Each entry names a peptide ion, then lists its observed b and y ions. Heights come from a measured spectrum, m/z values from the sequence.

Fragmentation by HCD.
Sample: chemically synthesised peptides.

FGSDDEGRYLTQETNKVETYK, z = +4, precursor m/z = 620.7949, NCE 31
147.113 (16) = y1
205.097 (26) = b2
292.129 (3) = b3
310.176 (7) = y2
407.156 (2) = b4
411.224 (9) = y3
441.240 (2) = y7++
491.764 (5) = y8++
540.266 (8) = y4
556.285 (3) = y9++
610.651 (5) = y15+++
620.314 (28) = y10++
639.335 (11) = y5
653.665 (12) = y16+++
670.838 (6) = y11++
685.305 (2) = b12++
692.008 (11) = y17+++
727.380 (3) = y12++
730.350 (10) = y18+++
759.361 (36) = y19+++
767.430 (14) = y6
778.368 (83) = y20+++
778.689 (100) = b20+++
808.912 (2) = y13++
881.473 (6) = y7
915.473 (4) = y15++
979.995 (4) = y16++
982.520 (10) = y8
1095.021 (4) = y18++
1111.563 (7) = y9
1239.622 (2) = y10
1340.669 (2) = y11
1369.602 (2) = b12

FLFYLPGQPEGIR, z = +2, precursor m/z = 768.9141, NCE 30
175.119 (2) = y1
261.160 (27) = b2
288.203 (1) = y2
345.224 (3) = y3
408.228 (21) = b3
427.230 (7) = y8++
474.267 (1) = y4
483.772 (4) = y9++
565.304 (1) = y10++
684.376 (2) = b5
699.378 (1) = y6
756.400 (4) = y7
853.453 (100) = y8
966.537 (13) = y9
1129.600 (10) = y10
1276.668 (7) = y11

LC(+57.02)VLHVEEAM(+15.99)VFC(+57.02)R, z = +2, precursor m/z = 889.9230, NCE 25
175.119 (13) = y1
274.122 (57) = b2
335.150 (12) = y2
373.190 (100) = b3
482.218 (12) = y3
486.274 (12) = b4
581.286 (10) = y4
623.333 (63) = b5
647.289 (71) = y10++
703.831 (49) = y11++
722.402 (84) = b6
753.366 (13) = y12++
799.359 (30) = y6
833.381 (11) = y13++
851.444 (14) = b7
928.402 (26) = y7
980.487 (14) = b8
1057.444 (97) = y8
1156.513 (92) = y9
1293.571 (66) = y10
1406.656 (14) = y11

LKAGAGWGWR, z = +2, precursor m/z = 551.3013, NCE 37
175.119 (9) = y1
242.186 (9) = b2
313.223 (5) = b3
361.198 (1) = y2
370.245 (1) = b4
418.220 (4) = y3
494.759 (11) = y9++
604.299 (3) = y4
661.320 (10) = y5
684.383 (1) = b7
732.358 (5) = y6
789.379 (34) = y7
860.416 (100) = y8
988.511 (4) = y9

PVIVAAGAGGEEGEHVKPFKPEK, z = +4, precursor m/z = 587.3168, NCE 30
147.113 (9) = y1
187.108 (4) = y3++
197.128 (26) = b2
310.213 (19) = b3
373.208 (26) = y3
373.216 (26) = y6++
409.281 (13) = b4
437.263 (2) = y7++
480.318 (29) = b5
501.303 (3) = y4
537.611 (8) = y14+++
551.355 (9) = b6
555.327 (6) = y9++
556.618 (25) = y15+++
580.297 (6) = y16+++
599.304 (9) = y17+++
608.377 (57) = b7
622.983 (3) = y18+++
648.359 (22) = y11++
648.372 (22) = y5
679.414 (4) = b8
712.880 (37) = y12++
717.380 (10) = y21+++
745.424 (19) = y6
777.402 (22) = y13++
805.912 (31) = y14++
834.423 (100) = y15++
869.942 (9) = y16++
873.519 (5) = y7
898.452 (19) = y17++
933.971 (9) = y18++
969.489 (10) = y19++

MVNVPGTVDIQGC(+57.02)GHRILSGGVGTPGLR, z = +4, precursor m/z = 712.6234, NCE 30
175.119 (7) = y1
221.642 (2) = y4++
231.116 (23) = b2
345.159 (58) = b3
442.277 (5) = y4
444.228 (7) = b4
565.302 (2) = y17+++
600.346 (6) = y6
612.307 (1) = b17+++
641.883 (3) = y13++
645.683 (1) = y19+++
684.025 (1) = y20+++
710.413 (3) = y14++
717.048 (2) = y21+++
738.923 (6) = y15++
750.731 (2) = y22+++
769.738 (5) = y23+++
783.364 (1) = b15++
802.089 (100) = y24+++
813.458 (4) = y9
818.939 (5) = y16++
835.111 (4) = y25+++
847.449 (27) = y17++
900.490 (7) = y10
911.479 (25) = y18++
968.021 (24) = y19++
1013.574 (3) = y11
1025.534 (29) = y20++
1026.529 (13) = b10
1075.068 (9) = y21++
1125.592 (5) = y22++
1154.103 (12) = y23++
1154.587 (14) = b11
1202.629 (16) = y24++
1203.604 (14) = b24++

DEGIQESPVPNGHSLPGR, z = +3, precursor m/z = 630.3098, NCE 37
175.119 (16) = y1
245.077 (48) = b2
302.098 (70) = b3
329.193 (29) = y3
333.688 (6) = y6++
419.220 (9) = y8++
442.277 (6) = y4
467.746 (58) = y9++
529.309 (18) = y5
565.807 (6) = y11++
609.323 (5) = y12++
666.368 (10) = y6
723.390 (13) = y7
837.433 (8) = y8
934.485 (100) = y9
1130.607 (17) = y11
1217.639 (6) = y12

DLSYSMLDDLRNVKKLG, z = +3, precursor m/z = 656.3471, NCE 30
189.123 (3) = y2
229.118 (63) = b2
316.150 (29) = b3
317.218 (33) = y3
407.767 (1) = y7++
445.313 (7) = y4
464.309 (11) = y8++
479.214 (1) = b4
521.822 (4) = y9++
544.382 (1) = y5
566.246 (2) = b5
579.336 (8) = y10++
635.878 (16) = y11++
658.425 (2) = y6
697.286 (2) = b6
701.398 (21) = y12++
744.914 (79) = y13++
814.526 (2) = y7
826.445 (42) = y14++
869.961 (100) = y15++
927.610 (6) = y8
1042.637 (4) = y9
1157.664 (5) = y10
1270.748 (3) = y11
1488.820 (1) = y13

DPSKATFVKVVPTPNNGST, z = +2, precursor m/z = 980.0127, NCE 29
213.087 (10) = b2
300.119 (12) = b3
428.214 (14) = b4
499.251 (16) = b5
589.258 (100) = y6
600.299 (10) = b6
690.305 (9) = y7
747.367 (10) = b7
787.358 (85) = y8
846.436 (26) = b8
886.427 (24) = y9
920.484 (10) = b18++
922.499 (43) = y18++
1073.599 (23) = b10
1113.590 (20) = y11
1172.667 (65) = b11
1212.658 (10) = y12
1359.727 (13) = y13
1370.768 (23) = b13
1460.774 (21) = y14
1531.812 (20) = y15

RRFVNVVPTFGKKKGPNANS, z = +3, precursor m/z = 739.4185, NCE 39
106.050 (6) = y1
220.093 (4) = y2
337.198 (100) = b5++
386.732 (74) = b6++
436.267 (58) = b7++
484.793 (10) = b8++
502.226 (7) = y5
535.317 (9) = b9++
559.247 (5) = y6
574.315 (5) = y11++
673.389 (30) = b5
687.342 (20) = y7
701.409 (10) = b12++
765.457 (13) = b13++
772.458 (29) = b6
815.437 (14) = y8
829.504 (7) = b14++
871.526 (18) = b7
1000.553 (8) = y10
1345.722 (7) = y13

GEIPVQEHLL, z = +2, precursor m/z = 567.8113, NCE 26
132.102 (1) = y1
187.071 (23) = b2
245.186 (2) = y2
300.155 (12) = b3
382.245 (3) = y3
418.237 (70) = y7++
474.779 (16) = y8++
502.264 (1) = b9++
511.287 (3) = y4
639.346 (8) = y5
738.414 (5) = y6
835.467 (100) = y7
948.551 (5) = y8
1003.521 (1) = b9

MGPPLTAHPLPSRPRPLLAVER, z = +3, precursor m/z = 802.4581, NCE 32
175.119 (62) = y1
189.069 (8) = b2
286.122 (29) = b3
294.179 (2) = y5++
304.162 (2) = y2
383.175 (6) = b4
496.259 (7) = b5
525.825 (11) = y9++
587.351 (3) = y5
597.307 (3) = b6
668.344 (6) = b7
695.917 (10) = y12++
800.986 (100) = y14++
804.943 (4) = b15++
805.403 (20) = b8
869.515 (31) = y15++
905.034 (22) = y16++
955.558 (23) = y17++
1012.100 (14) = y18++
1015.539 (2) = b10
1060.626 (47) = y19++
1116.128 (25) = b21++
1137.663 (4) = y21++
1355.725 (2) = b13